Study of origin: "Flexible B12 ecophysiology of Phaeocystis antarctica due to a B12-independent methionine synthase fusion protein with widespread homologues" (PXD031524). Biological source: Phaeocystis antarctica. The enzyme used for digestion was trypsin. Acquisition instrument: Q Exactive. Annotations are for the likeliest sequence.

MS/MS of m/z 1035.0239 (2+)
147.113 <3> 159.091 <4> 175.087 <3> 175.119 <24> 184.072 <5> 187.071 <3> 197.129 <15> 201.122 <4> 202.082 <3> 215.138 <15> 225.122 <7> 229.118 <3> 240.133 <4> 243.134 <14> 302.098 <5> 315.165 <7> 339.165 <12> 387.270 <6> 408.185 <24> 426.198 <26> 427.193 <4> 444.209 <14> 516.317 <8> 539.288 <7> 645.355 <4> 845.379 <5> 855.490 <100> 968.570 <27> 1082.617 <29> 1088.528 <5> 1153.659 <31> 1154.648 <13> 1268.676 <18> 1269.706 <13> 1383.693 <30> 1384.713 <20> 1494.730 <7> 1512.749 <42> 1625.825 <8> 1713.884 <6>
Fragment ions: y1 +R (175.119); y3 +VI (387.270); y4 +E (516.317); y5 +E (645.355); y7 +PI (855.490); y8 +L (968.570); y9 +N (1082.617); y10 +A (1153.659); y11 +D (1268.676); y12 +D (1383.693); y13 +E (1512.749); y14 +L (1625.825); b2 +EI (243.134); b4 +NS (444.209); y13-H2O (1494.730); b2-H2O (225.122); b3-H2O (339.165); b4-H2O (426.198); b5-H2O (539.288); a2 (215.138); internal NS-H2O (184.072); internal DA (187.071); internal SL (201.122); internal NS (202.082); internal EV (229.118); internal DDA (302.098); internal INS (315.165)
What it could be:
  EINSLEDDANLPIEEVIR, probability 99%
Chemical formula: C88H145N23O34; Calculated monoisotopic mass: 2068.0324 Da; Precursor mass error: +0.4 ppm; From protein: Uncharacterized protein (PANT1444_LOCUS18778, A0A7S0NDU5); Protein positions: 65-82; Protein's organism: Phaeocystis antarctica; Measured neutral mass: 2068.033 Da; Order not fixed by the main ion series: E1-I2, N3-S4, P12-I13, V16-I17